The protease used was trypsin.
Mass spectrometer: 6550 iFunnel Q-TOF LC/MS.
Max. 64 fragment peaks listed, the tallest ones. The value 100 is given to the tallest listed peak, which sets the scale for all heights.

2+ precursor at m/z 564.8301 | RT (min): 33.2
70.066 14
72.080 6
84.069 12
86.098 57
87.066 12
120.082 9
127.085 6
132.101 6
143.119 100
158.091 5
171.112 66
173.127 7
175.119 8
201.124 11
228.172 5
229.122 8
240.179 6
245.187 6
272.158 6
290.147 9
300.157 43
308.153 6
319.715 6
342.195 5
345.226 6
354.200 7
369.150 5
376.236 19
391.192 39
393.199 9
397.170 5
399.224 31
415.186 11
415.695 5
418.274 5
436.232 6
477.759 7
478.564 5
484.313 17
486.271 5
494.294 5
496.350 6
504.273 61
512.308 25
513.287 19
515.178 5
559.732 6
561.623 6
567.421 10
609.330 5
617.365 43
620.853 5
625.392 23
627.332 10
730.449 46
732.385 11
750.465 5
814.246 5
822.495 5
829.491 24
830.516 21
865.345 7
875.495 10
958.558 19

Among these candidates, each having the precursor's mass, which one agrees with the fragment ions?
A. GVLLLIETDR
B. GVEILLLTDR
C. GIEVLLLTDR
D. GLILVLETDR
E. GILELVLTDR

Select C (GIEVLLLTDR). b and y ions matched in the spectrum: 4 for A, 9 for B, 12 for C, 7 for D and 7 for E.

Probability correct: 99%
Peaks accounted for: 72.080: imm V, 86.098: imm L/I, 143.119: a2, 158.091: y1-17, 171.112: b2, 175.119: y1, 272.158: a3, 290.147: y2, 300.157: b3, 391.192: y3, 399.224: b4, 484.313: a5, 486.271: y4-18, 494.294: b5-18, 504.273: y4, 512.308: b5, 617.365: y5, 625.392: b6, 730.449: y6, 958.558: y8